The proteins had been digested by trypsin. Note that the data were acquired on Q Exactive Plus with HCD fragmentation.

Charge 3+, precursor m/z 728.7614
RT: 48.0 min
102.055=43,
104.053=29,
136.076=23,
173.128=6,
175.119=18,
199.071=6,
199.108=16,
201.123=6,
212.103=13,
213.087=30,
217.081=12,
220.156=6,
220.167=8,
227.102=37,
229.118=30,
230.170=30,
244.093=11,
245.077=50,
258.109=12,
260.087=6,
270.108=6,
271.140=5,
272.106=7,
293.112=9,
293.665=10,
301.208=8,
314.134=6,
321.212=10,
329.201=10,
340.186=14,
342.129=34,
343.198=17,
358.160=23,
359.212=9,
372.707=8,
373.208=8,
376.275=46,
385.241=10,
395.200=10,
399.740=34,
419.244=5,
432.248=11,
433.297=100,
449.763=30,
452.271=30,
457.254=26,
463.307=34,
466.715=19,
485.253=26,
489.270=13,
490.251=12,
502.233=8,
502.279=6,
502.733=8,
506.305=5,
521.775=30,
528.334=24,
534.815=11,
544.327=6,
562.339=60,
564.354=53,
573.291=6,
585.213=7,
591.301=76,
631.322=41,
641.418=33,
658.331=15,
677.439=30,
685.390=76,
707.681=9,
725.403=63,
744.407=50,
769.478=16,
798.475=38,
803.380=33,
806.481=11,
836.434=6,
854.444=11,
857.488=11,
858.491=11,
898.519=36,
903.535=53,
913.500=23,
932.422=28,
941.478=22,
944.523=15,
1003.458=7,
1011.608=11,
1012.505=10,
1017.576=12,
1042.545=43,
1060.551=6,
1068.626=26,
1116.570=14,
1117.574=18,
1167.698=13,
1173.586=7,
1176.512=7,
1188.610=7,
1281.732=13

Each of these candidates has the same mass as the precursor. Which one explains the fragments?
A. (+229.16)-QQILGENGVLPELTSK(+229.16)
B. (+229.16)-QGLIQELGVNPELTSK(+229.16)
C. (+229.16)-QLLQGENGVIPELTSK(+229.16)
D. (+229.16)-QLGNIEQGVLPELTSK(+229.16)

B, i.e. (+229.16)-QGLIQELGVNPELTSK(+229.16).

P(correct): 99%
Peak identities: 564.354 is y(3), 903.535 is y(6), 376.275 is y(1), 102.055 is E immonium, 898.519 is b(6), 463.307 is y(2), 641.418 is b(4), 677.439 is y(4), 230.170 is intact tag, 452.271 is y(6) 2+, 1068.626 is b(8), 528.334 is b(3), 769.478 is b(5), 340.186 is PEL internal, 1281.732 is b(10), 1167.698 is b(9), 1017.576 is y(7), 1011.608 is b(7), 806.481 is y(5), 271.140 is GVN internal
Likely co-fragmented peptide: (+229.16)-AMGPVIDEMASEYEGK(+229.16) (3+, m/z 729.04): 432.248 is b(2), 433.297 is y(2), 489.270 is b(3), 562.339 is y(3), 685.390 is b(5), 725.403 is y(4), 798.475 is b(6), 854.444 is y(5), 913.500 is b(7), 941.478 is y(6), 1042.545 is b(8), 1173.586 is b(9)